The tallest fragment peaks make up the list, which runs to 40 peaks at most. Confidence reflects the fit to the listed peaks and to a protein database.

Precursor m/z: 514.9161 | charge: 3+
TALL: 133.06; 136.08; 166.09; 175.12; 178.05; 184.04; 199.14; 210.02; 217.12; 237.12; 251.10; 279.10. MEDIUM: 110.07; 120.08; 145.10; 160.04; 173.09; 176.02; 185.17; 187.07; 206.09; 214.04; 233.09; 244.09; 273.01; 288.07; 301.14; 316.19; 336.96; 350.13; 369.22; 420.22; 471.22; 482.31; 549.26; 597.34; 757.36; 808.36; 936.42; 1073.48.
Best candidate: DQLIHQMQEGTSR
Posterior probability: 90%
Modifications: none
Molecular formula: C62H103N21O23S
Calculated mass: 1541.7256 Da
Share of listed intensity explained: 13%
Protein match: Tektin-5 (Tekt5, G5E8A8)
Protein positions: 128-140
Taxon: Mus musculus
Order not shown by the fragments: D1-Q2, M7-Q8, G10-S12
Fragment annotation: 110.07 -> imm. H; 175.12 -> y1; 244.09 -> b2; 420.22 -> y4; 549.26 -> y5; 808.36 -> y7; 936.42 -> y8; 1073.48 -> y9

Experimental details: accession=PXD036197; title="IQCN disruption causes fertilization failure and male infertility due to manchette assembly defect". The biological source of the sample is Mus musculus. Recorded for this sample: strain: C57BL/6J; material: testis; time: 8 weeks of age; extract: calmodulin immunoprecipitation eluate. Peptides were produced with trypsin as the protease. Acquisition instrument: Q Exactive HF. Charge deconvolution was applied to those fragments whose charge was readable.